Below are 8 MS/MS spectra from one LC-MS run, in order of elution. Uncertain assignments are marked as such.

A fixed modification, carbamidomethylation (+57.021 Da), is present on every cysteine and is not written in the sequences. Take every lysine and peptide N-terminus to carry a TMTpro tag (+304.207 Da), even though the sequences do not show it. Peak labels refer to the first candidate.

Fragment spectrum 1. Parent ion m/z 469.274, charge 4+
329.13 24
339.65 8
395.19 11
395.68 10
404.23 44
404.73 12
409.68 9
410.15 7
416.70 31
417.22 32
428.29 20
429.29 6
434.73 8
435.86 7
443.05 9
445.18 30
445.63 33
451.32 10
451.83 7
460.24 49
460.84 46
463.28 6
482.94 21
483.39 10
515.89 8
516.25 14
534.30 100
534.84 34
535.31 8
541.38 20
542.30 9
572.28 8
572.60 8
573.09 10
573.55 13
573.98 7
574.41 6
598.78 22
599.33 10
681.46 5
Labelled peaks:
y(3) 329.13
y(4) 428.29
y(5) 541.38
y(6) 2+ 339.65
y(7) 2+ 404.23
b(5) 2+ 534.30
b(6) 2+ 598.78
b(7) 3+ 445.63
b(9) 3+ 516.25
y(4) 13C 429.29
y(5) 13C 542.30
Sequences that fit:
  GSAKDEHLVPGR | 0.85

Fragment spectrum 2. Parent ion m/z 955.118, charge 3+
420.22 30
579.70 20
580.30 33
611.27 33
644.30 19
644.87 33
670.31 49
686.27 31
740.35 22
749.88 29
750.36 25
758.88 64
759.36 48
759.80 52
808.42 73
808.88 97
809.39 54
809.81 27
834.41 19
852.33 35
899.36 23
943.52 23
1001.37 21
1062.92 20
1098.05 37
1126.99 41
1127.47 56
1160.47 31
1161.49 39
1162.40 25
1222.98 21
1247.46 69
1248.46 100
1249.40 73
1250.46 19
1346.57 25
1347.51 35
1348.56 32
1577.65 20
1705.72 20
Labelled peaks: -
Sequences that fit: unidentified

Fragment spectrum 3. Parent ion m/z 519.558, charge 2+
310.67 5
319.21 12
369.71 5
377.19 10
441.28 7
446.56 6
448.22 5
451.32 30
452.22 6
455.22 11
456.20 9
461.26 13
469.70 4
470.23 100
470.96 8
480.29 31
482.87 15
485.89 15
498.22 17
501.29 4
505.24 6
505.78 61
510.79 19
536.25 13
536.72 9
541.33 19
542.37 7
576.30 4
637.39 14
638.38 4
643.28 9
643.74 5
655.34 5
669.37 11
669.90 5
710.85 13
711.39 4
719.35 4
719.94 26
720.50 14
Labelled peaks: -
Sequences that fit: no reliable match

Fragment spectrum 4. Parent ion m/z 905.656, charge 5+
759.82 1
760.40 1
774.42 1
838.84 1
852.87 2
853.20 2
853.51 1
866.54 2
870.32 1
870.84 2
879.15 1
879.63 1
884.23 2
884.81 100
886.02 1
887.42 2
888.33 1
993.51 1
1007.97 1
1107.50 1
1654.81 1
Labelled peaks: -
Sequences that fit: no peptide assigned

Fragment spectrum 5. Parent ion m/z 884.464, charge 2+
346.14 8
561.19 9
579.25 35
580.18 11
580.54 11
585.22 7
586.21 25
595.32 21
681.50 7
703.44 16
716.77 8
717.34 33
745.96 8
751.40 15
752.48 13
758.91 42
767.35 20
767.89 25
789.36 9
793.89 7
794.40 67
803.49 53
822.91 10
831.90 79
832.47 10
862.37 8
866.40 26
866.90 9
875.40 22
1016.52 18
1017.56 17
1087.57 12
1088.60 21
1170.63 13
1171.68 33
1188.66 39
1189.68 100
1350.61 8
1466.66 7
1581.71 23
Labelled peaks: -
Sequences that fit: no confident match

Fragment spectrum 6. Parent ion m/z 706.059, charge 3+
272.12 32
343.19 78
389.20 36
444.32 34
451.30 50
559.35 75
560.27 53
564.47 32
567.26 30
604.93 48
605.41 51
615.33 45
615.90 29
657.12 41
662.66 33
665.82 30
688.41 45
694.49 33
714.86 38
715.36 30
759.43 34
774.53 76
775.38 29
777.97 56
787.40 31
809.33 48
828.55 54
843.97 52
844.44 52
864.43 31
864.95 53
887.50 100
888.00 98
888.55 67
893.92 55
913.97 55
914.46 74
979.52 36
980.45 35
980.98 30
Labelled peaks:
y(3) 389.20
y(5) 559.35
y(6) 688.41
y(7) 759.43
y(8) 887.50
y(8) 2+ 444.32
b(5) 774.53
b(11) 2+ 714.86
b(14) 2+ 864.43
b(15) 2+ 913.97
y(11) 2+ or b(9) 2+ 615.33
b(5) 13C 775.38
Sequences that fit:
  DVVGVINDLQAEGLVDR | 0.90

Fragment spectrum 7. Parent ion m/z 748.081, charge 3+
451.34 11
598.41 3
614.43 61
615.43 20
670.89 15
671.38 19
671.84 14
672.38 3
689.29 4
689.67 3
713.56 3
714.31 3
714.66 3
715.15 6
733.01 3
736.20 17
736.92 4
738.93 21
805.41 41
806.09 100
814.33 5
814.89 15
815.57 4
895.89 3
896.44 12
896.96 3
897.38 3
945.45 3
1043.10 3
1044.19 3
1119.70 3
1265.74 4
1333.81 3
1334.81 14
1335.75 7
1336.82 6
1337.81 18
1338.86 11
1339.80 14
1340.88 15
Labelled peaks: -
Sequences that fit: unassigned

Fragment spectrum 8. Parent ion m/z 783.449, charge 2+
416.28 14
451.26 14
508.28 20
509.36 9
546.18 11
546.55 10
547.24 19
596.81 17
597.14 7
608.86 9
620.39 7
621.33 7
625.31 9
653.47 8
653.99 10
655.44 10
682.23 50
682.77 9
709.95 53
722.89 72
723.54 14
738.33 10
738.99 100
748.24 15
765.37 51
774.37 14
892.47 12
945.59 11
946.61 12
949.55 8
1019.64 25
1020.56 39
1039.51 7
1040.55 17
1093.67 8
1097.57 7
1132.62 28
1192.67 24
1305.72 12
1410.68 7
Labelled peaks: -
Sequences that fit: unknown

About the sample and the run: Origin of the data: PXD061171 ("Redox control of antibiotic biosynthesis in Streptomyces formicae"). The sample was obtained from Streptomyces formicae. Sample details: material: whole-cell biomass; medium: SFM agar; time: 5 days growth. Proteolysis: trypsin. Fragmentation was carried out by CID, with Orbitrap Eclipse as the instrument. The fragment scans are low resolution (about ±0.5 m/z).